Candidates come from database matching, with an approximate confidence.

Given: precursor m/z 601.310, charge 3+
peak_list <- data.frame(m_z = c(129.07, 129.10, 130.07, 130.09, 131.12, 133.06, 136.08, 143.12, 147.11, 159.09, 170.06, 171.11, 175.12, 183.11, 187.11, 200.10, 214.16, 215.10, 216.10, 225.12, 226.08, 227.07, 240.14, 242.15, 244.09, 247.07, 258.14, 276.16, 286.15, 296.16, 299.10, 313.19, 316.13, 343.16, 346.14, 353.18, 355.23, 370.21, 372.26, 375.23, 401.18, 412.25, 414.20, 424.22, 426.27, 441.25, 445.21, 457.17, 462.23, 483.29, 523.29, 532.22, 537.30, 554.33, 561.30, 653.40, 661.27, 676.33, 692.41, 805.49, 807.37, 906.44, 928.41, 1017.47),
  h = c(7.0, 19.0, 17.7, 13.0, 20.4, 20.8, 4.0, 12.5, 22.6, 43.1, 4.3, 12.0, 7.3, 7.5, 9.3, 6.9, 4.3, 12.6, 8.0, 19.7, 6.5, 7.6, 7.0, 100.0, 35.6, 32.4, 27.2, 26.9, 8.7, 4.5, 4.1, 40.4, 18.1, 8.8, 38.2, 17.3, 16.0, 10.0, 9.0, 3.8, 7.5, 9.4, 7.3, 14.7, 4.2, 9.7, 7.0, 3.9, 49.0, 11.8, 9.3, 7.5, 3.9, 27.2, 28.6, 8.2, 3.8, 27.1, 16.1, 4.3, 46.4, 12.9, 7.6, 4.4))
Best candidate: LQLQAVDQVMDVWEK, near certain, 99%
Chemical formula: C80H128N20O25S; Calculated mass: 1800.9080 Da; Cleavages seen: 12 of 14; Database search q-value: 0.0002; Residues whose order the peaks leave open: L1-Q2, D7-Q8
Explained peaks: 242.15 -> b(2); 462.23 -> y(3); 807.37 -> y(6); 159.09 -> Imm-W; 313.19 -> int. LQA; 346.14 -> int. VMD; 244.09 -> int. DQ; 247.07 -> int. MD; 561.30 -> y(4); 554.33 -> b(5); 258.14 -> y(2)-H2O; 676.33 -> y(5); 276.16 -> y(2); 147.11 -> y(1); 225.12 -> b(2)-NH3; 129.10 -> y(1)-H2O; 316.13 -> int. WE; 355.23 -> b(3); 130.09 -> y(1)-NH3; 906.44 -> y(7); 215.10 -> int. VD; 143.12 -> int. AV-CO; 171.11 -> int. AV; 483.29 -> b(4); 370.21 -> int. QLQ; 441.25 -> int. QLQA; 412.25 -> int. LQAV; 187.11 -> int. VD-CO; 343.16 -> int. VDQ; 286.15 -> int. VW; 653.40 -> b(6); 401.18 -> int. DVW; 532.22 -> int. MDVW; 414.20 -> int. QAVD; 445.21 -> y(3)-NH3; 200.10 -> int. QA; 1017.47 -> y(8)-NH3; 214.16 -> a(2); 537.30 -> b(5)-NH3

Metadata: The sample was obtained from Hyphomicrobium sp. MC8b. Conditions of this sample: strain: MC8b; material: cells; medium: mineral minimal medium; time: exponential phase; genome: PRJEB40967. The digestion used trypsin. Source instrument: Q Exactive HF.